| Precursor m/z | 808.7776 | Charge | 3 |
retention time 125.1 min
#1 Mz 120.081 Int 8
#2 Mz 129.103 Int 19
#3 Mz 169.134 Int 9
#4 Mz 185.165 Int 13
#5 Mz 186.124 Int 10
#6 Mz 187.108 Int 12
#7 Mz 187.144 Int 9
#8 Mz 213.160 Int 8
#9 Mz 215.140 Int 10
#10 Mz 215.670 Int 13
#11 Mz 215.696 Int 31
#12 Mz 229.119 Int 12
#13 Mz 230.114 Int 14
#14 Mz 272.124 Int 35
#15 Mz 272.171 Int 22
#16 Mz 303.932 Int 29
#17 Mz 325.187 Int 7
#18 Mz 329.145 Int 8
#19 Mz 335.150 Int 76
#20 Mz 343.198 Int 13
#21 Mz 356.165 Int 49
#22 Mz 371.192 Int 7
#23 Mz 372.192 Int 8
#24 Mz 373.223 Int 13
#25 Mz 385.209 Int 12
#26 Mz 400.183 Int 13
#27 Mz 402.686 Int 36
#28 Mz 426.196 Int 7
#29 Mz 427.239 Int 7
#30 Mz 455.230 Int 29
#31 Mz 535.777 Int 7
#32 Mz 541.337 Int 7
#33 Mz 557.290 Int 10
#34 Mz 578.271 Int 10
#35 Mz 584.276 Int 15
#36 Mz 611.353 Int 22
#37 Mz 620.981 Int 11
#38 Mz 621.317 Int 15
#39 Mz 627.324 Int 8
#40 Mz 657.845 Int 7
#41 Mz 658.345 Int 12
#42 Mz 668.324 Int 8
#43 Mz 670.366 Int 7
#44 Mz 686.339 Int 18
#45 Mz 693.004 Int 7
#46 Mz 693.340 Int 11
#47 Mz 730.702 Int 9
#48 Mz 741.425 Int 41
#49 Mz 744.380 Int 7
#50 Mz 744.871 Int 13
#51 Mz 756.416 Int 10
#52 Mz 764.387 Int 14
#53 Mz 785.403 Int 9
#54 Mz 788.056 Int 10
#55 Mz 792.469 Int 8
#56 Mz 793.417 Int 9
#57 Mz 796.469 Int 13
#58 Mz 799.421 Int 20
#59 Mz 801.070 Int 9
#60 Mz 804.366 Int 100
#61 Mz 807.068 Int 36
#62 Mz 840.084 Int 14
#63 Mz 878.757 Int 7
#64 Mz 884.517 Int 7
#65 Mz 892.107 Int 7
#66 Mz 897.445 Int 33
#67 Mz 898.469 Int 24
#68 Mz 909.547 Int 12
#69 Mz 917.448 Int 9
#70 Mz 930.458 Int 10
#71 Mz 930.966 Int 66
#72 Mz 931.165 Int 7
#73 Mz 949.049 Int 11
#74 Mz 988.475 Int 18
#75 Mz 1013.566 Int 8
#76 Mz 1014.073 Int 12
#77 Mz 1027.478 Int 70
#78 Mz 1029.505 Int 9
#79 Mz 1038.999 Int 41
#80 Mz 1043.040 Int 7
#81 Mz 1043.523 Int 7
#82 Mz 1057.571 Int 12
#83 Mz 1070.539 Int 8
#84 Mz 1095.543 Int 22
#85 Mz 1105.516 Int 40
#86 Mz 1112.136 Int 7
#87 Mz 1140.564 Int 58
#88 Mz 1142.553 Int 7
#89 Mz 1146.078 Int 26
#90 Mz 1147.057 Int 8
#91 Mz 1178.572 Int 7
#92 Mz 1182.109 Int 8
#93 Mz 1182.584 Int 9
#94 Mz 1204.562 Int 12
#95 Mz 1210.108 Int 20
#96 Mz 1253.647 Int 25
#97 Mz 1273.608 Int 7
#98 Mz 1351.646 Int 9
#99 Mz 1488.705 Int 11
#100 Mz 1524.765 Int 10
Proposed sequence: SDPVEEAIKFAQTVIGKPIEPR
Probability: 0.90
Other candidates: none in contention
Modifications: none
Calculated mass: 2423.3060 Da
Error: +2.0 ppm
Share of listed intensity explained: 13%
Backbone bonds with an ion: 9 of 21
Protein match: Peroxisomal bifunctional enzyme (Ehhadh, Q9DBM2)
Order not shown by the fragments: S1-D2, P3-V4, A7-I8, K9-V14, G16-K17, P18-E20, P21-R22
Ions assigned:
y2 272.171
y5 611.353
y7 796.469
y8 909.547
y14++ 792.469
y16++ 884.517
y17++ 949.049
y18++ 1013.566
y20+++ 741.425
b17-H2O++ 898.469
a3 272.124
imm F 120.081
y18++ isotope 1014.073

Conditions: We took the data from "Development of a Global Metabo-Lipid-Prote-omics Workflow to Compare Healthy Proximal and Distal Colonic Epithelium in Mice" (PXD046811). Sample: Mus musculus. Recorded for this sample: genotype: wild type; health: healthy. Peptides were generated by digestion with trypsin. Spectra were acquired by HCD fragmentation; the instrument was Q Exactive HF-X.